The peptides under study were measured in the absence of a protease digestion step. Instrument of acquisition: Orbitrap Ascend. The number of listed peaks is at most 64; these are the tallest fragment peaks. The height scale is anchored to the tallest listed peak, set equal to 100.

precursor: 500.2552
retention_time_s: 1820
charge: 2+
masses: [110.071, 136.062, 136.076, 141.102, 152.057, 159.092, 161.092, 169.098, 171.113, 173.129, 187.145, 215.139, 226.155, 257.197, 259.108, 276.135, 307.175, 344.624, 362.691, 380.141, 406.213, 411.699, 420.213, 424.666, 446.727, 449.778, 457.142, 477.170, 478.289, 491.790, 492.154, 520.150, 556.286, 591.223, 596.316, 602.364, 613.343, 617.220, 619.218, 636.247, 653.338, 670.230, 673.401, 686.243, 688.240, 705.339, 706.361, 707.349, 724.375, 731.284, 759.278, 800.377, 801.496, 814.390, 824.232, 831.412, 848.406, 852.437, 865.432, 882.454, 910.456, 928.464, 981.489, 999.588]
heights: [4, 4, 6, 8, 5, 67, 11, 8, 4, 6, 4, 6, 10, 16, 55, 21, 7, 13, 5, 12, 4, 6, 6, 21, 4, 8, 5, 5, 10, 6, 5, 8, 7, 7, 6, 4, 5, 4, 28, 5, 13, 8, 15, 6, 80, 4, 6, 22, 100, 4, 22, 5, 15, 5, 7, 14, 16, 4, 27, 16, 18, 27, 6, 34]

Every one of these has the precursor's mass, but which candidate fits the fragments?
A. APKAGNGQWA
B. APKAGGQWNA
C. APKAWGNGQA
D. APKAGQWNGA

A; APKAGNGQWA.

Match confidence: very strong, 99%
Labelled peaks: 141.102 (a2), 159.092 (Imm-W), 169.098 (b2), 276.135 (y2), 362.691 (b8^2), 446.727 (b9-H2O^2), 596.316 (b7), 706.361 (b8-H2O), 707.349 (b8-NH3), 724.375 (b8), 814.390 (y8-NH3), 831.412 (y8), 882.454 (a9), 910.456 (b9), 928.464 (y9)